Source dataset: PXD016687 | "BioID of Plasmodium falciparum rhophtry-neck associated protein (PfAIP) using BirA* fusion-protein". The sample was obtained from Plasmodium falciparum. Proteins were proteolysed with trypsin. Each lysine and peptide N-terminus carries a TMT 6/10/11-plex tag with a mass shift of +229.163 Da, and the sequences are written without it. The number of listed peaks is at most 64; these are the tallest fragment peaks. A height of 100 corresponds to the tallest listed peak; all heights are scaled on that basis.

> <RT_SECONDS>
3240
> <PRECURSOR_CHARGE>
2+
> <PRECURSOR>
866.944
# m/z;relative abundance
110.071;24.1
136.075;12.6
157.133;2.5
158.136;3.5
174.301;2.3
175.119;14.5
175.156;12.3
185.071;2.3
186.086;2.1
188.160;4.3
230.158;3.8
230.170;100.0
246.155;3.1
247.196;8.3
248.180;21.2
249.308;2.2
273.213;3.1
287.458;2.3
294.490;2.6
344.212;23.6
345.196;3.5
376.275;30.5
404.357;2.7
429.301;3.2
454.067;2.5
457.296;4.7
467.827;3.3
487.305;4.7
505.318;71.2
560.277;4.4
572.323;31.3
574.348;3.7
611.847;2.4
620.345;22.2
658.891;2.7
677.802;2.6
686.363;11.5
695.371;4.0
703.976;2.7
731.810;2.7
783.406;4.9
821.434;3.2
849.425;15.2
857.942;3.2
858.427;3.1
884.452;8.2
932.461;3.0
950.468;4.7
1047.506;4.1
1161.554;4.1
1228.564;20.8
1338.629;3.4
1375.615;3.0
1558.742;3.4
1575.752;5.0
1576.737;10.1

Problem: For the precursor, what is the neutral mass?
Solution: That works out to 1731.873 Da: (m/z − 1.00728) × 2.

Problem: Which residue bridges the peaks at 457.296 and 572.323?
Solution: Between the peaks lies a gap of 115.027, matching aspartate (D), for which the residue mass is 115.027.

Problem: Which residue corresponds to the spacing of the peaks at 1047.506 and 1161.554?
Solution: Observed 114.048, residue mass 114.043, matched to asparagine (N).

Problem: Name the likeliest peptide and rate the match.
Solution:
1. NLDNYTYN(deam)EK (almost certain)

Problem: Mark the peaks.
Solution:
mz,ion
136.08,imm Y
230.17,tag ion
344.21,b1
376.28,y1
429.30,a2
457.30,b2
487.31,y2-18
505.32,y2
572.32,b3
620.35,y3
686.36,b4
783.41,y4
821.43,a5
849.43,b5
857.94,precursor-18^2+
858.43,precursor-17^2+
884.45,y5
932.46,b6-18
950.47,b6
1047.51,y6
1161.55,y7
1228.56,b8